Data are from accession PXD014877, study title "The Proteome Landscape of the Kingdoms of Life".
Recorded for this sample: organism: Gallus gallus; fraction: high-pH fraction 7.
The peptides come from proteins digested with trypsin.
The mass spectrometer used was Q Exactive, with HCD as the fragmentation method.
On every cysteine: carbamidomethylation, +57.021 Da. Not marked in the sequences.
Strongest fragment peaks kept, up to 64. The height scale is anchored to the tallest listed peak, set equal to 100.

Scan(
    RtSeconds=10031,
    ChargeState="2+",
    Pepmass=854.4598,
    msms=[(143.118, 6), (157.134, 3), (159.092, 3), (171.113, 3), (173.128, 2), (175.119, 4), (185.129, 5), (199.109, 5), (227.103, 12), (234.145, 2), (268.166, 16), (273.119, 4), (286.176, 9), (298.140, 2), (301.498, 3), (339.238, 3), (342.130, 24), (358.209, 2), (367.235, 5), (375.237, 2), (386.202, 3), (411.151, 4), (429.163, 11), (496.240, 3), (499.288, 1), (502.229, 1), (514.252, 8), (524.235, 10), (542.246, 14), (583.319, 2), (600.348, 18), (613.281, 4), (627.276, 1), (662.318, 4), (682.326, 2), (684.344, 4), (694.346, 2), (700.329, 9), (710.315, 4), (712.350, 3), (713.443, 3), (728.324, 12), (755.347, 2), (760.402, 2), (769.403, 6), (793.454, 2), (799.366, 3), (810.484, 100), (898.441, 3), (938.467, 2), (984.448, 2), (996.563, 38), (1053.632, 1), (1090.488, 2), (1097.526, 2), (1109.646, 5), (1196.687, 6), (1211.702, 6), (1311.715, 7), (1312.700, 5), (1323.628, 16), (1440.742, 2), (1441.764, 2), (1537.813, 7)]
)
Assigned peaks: {"y1 +R": 175.119, "y3 +SI": 375.237, "y5 +PQ": 600.348, "y6 +L": 713.443, "y7 +P": 810.484, "y8 +W": 996.563, "y9 +L": 1109.646, "y10 +S": 1196.687, "y11 +D": 1311.715, "y12 +E": 1440.742, "y13 +P": 1537.813, "y13++": 769.403, "b2 +AV": 171.113, "b3 +P": 268.166, "b7": 712.350, "b8 +W": 898.441, "y3-NH3": 358.209, "y5-NH3": 583.319, "y7-NH3": 793.454, "y13-H2O++": 760.402, "b7-H2O": 694.346, "a2": 143.118, "int(PE-CO)": 199.109, "int(PE)": 227.103, "int(PED)": 342.130, "int(PEDS)": 429.163, "int(DSLW)": 502.229, "int(PEDSL)": 542.246, "int(PEDSLW)": 728.324, "Imm-W": 159.092}
Matches:
1) AVPEDSLWPLPQSIR, secure, 99%
Modifications: none
Mass error: +3.4 ppm
Intensity explained: 70%
Bond coverage: 11 of 14
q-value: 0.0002
Source protein: Beta-hexosaminidase (HEXB, F1NTQ2)
Position in protein: 48-62
Taxon: Gallus gallus
Observed mass: 1706.905 Da
Order not fixed by the main ion series: A1-V2, P11-Q12, S13-I14